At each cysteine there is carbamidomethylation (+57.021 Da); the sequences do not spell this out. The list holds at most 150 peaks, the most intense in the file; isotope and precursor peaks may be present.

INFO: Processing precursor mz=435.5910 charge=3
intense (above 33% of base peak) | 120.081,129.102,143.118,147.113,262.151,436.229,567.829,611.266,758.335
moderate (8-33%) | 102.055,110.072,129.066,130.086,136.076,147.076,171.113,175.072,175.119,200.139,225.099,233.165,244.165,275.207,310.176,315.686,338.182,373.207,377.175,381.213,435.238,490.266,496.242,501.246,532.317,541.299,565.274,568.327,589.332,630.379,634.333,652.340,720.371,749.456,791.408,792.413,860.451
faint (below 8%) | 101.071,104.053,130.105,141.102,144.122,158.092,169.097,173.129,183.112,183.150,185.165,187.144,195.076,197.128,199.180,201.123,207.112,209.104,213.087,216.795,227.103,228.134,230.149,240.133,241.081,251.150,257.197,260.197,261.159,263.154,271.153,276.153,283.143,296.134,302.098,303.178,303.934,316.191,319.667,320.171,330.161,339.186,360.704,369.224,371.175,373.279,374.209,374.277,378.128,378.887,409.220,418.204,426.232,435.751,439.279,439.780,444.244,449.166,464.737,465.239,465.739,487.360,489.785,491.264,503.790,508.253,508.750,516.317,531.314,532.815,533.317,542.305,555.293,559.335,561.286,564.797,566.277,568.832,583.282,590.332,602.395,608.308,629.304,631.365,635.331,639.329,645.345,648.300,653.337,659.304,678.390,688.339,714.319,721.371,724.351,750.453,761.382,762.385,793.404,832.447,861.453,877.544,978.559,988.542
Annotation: 147.113 (y1), 275.207 (y2), 374.277 (y3), 487.360 (y4), 749.456 (y6), 877.544 (y7), 439.279 (y7^2), 532.317 (y9^2), 567.829 (y10^2), 378.887 (y10^3), 171.113 (b2), 129.102 (y1-H2O), 130.086 (y1-NH3), 257.197 (y2-H2O), 143.118 (a2), 102.055 (imm(E)), 120.081 (imm(F)), 130.105 (y1-H2O iso1), 144.122 (a2 iso1), 439.780 (y7^2 iso1), 532.815 (y9^2 iso1), 533.317 (y9^2 iso2), 568.327 (y10^2 iso1), 568.832 (y10^2 iso2), 750.453 (y6 iso1)
Peptide: GIAGEKFDIVKK [99%]
Error: +0.9 ppm | Explained intensity: 32% | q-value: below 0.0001 | Protein: Arfaptin-2 (Arfip2, Q8K221) | Position in protein: 87-98 | Taxon: Mus musculus | Measured neutral mass: 1303.751 Da | Stretches of unproven order: G1-I2, G4-E5, F7-D8
Further peaks fit a co-eluting peptide: SSLSHAMVIDSR/3 at m/z 434.89, with 175.072 (b2), 175.119 (y1), 262.151 (y2), 377.175 (y3), 490.266 (y4), 583.282 (b6), 589.332 (y5), 714.319 (b7), 720.371 (y6), 791.408 (y7)

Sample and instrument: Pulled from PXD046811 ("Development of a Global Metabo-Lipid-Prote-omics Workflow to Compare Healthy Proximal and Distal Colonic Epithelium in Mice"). Source organism: Mus musculus. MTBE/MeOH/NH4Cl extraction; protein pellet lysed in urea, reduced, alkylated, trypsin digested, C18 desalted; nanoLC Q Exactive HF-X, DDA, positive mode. Conditions of this sample: genotype: wild type; health: healthy. The digestion used trypsin. Instrument = Q Exactive HF-X; fragmentation = HCD.